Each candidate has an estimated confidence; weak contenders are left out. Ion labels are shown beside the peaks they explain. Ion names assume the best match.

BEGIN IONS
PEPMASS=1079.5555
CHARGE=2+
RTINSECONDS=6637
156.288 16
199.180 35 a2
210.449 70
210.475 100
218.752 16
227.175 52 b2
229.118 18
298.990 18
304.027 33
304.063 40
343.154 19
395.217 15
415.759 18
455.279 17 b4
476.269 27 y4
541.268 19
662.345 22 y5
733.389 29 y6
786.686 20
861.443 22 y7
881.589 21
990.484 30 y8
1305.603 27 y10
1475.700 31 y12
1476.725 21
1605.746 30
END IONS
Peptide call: ILLDVEGLEWEQAWDLTK [very strong, 99%]
Modifications: none
Chemical formula: C100H152N22O31
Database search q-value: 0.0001
Protein match: Alpha-1,4 glucan phosphorylase (TGME49_310670, S8EYF4)
Organism: Toxoplasma gondii
Neutral mass: 2157.096 Da
Stretches of unproven order: L3-D4, V5-E6, G7-L8, E9-W10, D15-K18

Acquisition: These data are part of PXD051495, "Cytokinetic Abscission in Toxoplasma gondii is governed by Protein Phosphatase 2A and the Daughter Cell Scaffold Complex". Species sampled: Toxoplasma gondii. The protease here was trypsin. Instrument for these spectra: Q Exactive HF.